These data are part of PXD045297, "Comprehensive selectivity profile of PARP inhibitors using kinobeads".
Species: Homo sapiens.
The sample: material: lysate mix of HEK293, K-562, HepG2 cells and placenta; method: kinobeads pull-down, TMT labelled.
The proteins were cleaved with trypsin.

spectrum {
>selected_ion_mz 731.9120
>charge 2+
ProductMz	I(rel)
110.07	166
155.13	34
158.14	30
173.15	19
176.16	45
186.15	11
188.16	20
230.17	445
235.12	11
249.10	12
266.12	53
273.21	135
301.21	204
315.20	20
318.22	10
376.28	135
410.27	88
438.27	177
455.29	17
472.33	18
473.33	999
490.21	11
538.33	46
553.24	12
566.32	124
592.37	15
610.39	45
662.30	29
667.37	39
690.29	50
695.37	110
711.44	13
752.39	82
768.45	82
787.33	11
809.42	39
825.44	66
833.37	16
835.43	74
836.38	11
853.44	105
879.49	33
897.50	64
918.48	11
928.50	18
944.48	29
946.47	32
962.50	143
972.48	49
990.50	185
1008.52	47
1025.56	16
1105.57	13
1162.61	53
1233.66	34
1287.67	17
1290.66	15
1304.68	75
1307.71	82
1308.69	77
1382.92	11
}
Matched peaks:
376.28,y1
473.33,y2
610.39,y3
711.44,y4
768.45,y5
897.50,y6
1025.56,y7
1162.61,y8
301.21,b1
438.27,b2
566.32,b3
695.37,b4
752.39,b5
853.44,b6
990.50,b7
592.37,y3-H2O
879.49,y6-H2O
835.43,b6-H2O
972.48,b7-H2O
273.21,a1
410.27,a2
538.33,a3
667.37,a4
825.44,a6
962.50,a7
235.12,int. HP
266.12,int. HQ
110.07,imm H
230.17,intact tag
Candidate: (tmt)-AHQEGTHPK(tmt) (0.99)
Mods: a TMT 6/10/11-plex tag on the N-terminus and a TMT 6/10/11-plex tag on K9
Elemental formula: C58[13C]8H105N17[15N]2O18
Monoisotopic mass: 1461.8094 Da
Error: +0.0 ppm
Share of listed intensity explained: 81%
Cleavages seen: 8 of 8
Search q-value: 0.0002
Protein match: Serine/threonine-protein kinase TBK1 (TBK1, Q9UHD2)
Protein positions: 537-545
Organism: Homo sapiens
Neutral mass: 1461.809 Da
Specificity: one end was not made by the enzyme
Order taken from the database: none